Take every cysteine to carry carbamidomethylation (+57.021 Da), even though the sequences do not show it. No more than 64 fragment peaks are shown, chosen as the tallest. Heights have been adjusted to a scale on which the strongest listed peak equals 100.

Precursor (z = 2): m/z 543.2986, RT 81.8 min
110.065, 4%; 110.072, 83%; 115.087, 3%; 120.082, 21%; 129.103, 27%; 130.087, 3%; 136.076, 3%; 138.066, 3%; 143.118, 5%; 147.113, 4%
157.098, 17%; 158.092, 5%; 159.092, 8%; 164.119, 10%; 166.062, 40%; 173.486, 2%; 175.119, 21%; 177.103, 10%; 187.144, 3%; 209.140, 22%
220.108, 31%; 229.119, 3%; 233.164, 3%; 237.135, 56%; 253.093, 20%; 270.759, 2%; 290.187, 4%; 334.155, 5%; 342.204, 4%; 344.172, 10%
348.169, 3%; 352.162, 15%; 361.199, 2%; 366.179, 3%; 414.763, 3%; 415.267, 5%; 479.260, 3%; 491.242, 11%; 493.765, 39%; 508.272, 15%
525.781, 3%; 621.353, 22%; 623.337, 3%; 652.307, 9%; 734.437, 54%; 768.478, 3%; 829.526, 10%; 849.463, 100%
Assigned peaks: y(1) +R at 175.119, y(2) +W at 361.199, y(3) +F at 508.272, y(4) +I at 621.353, y(5) +L at 734.437, y(6) +D at 849.463, y(7)++ +H at 493.765, b(2) +VH at 237.135, b(3) +D at 352.162, y(1)-NH3 at 158.092, y(2)-NH3 at 344.172, y(3)-NH3 at 491.242, b(3)-H2O at 334.155, a(2) at 209.140, int DL at 229.119, int HD at 253.093, int DLI at 342.204, int HDL at 366.179, int HDLI at 479.260, Imm-H at 110.072, Imm-F at 120.082, Imm-W at 159.092
Interpretation: VHDLIFWR
Est. probability: 0.99
Modifications: none
Monoisotopic mass: 1084.5818 Da
Mass error: +0.8 ppm
Intensity explained: 71%
Bonds covered: 7 of 7
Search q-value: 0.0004
Peptide ends: one end was not made by the enzyme
Stretches of unproven order: none

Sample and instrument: Organism: Homo sapiens. Recorded for this sample: material: brain tumor tissue; clinical group: meningioma. Proteins were digested with trypsin. Instrument: Q Exactive (fragmentation by HCD).